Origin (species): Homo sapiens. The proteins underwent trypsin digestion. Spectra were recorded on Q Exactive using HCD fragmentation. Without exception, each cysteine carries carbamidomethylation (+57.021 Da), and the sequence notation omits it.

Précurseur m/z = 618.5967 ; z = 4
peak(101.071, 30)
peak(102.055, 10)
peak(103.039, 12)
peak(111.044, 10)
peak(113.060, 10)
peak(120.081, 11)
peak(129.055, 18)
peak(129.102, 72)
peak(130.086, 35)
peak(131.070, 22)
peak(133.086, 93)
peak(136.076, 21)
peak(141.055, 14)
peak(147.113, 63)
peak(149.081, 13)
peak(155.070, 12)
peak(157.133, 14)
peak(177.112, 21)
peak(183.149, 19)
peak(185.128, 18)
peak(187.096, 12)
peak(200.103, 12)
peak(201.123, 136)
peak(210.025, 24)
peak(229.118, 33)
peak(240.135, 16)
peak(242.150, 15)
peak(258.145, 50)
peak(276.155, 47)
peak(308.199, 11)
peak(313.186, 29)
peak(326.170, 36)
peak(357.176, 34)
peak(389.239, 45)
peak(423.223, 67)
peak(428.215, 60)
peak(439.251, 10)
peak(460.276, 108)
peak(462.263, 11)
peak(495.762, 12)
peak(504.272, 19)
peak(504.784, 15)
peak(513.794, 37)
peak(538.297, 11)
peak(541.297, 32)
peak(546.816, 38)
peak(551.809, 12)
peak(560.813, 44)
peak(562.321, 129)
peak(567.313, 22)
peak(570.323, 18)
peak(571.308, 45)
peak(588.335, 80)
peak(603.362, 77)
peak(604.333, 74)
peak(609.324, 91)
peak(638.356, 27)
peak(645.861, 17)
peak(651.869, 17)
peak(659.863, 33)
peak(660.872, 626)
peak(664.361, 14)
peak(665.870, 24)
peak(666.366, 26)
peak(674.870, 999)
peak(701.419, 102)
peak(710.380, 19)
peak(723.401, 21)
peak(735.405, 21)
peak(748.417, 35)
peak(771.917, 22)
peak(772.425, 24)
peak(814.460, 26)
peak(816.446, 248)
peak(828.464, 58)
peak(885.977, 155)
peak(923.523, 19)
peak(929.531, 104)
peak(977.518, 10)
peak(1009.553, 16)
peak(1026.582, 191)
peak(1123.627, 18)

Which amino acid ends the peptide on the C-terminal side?
K, lysine.

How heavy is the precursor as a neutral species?
Using (m/z − 1.00728) × 4, the mass is 2470.358 Da.

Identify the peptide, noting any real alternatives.
DLPRVEGRPGASLPPLDLQALEK [99%]

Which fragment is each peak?
674.870 is b13++, 816.446 is y7, 1026.582 is y9, 885.977 is b17++, 201.123 is a2, 562.321 is y10++, 460.276 is y4, 929.531 is y8, 701.419 is y6, 609.324 is b12-H2O++, 588.335 is y5, 129.102 is y1-H2O, 423.223 is int(PPLD), 147.113 is y1, 428.215 is int(DLQA), 828.464 is b16++, 258.145 is y2-H2O, 276.155 is y2, 389.239 is y3, 571.308 is y5-NH3, 513.794 is y9++, 326.170 is b3, 130.086 is y1-NH3, 748.417 is y21+++, 357.176 is int(DLQ), 229.118 is b2, 101.071 is imm Q, 313.186 is int(LQA), 666.366 is b13-H2O++ iso1, 665.870 is b13-H2O++, 772.425 is b15++ iso1, 567.313 is int(PLDLQ), 771.917 is b15++, 723.401 is b14++, 710.380 is b6, 185.128 is int(AL), 1123.627 is y10, 570.323 is y5-H2O, 1009.553 is y9-NH3, 242.150 is int(LQ), 504.784 is y9-H2O++, 157.133 is int(AL-CO), 200.103 is int(QA), 308.199 is int(LPP), 102.055 is imm E